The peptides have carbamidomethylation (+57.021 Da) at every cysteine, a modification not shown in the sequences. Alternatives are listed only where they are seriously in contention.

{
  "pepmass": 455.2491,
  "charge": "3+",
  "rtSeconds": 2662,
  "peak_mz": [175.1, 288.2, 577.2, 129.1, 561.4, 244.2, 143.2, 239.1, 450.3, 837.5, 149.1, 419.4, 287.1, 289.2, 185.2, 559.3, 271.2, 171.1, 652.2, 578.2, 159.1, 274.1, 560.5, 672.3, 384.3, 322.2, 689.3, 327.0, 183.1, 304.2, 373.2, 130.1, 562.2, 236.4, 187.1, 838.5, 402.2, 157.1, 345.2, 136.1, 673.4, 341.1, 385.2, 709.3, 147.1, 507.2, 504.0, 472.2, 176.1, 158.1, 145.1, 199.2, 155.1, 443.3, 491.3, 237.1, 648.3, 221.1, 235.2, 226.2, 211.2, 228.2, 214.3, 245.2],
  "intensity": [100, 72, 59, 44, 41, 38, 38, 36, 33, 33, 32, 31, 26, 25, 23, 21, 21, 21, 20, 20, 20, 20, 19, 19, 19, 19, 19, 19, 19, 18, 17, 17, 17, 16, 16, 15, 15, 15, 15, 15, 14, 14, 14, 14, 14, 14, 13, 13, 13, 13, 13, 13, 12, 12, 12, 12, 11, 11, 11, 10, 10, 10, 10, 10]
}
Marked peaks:
147.1: y1 +K
450.3: y3 +FR
652.2: y5 +SD
837.5: y8 +GGA
419.4: y8++
145.1: b2 +SG
244.2: b3 +V
129.1: y1-H2O
838.5: y8 isotope
Candidates:
  SGVLGLGGASDFRK 0.99
Elemental formula: C59H98N18O19
Monoisotopic mass: 1362.7256 Da
Error: -0.1 ppm
Cleavages seen: 6 of 13
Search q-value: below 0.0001
Protein match: Acetate kinase (ackA, A0QQK1)
Position in protein: 252-265
Neutral mass: 1362.725 Da

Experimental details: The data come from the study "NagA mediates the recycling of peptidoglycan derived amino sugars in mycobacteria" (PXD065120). Sampled organism(s): Mycolicibacterium smegmatis. Whole-cell proteomics of Mycobacterium smegmatis wild type and a nagA deletion mutant grown in 7H9 medium to mid-exponential phase. The study asks how loss of the GlcNAc-6-P deacetylase NagA changes cell wall related protein abundance. Recorded for this sample: material: whole cells; medium: Middlebrook 7H9; time: mid-exponential phase (OD600 0.8); genotype: nagA deletion mutant. The digestion used trypsin. Acquisition was done on Orbitrap Fusion. Fragments were measured at unit resolution, so match them within 0.5 m/z.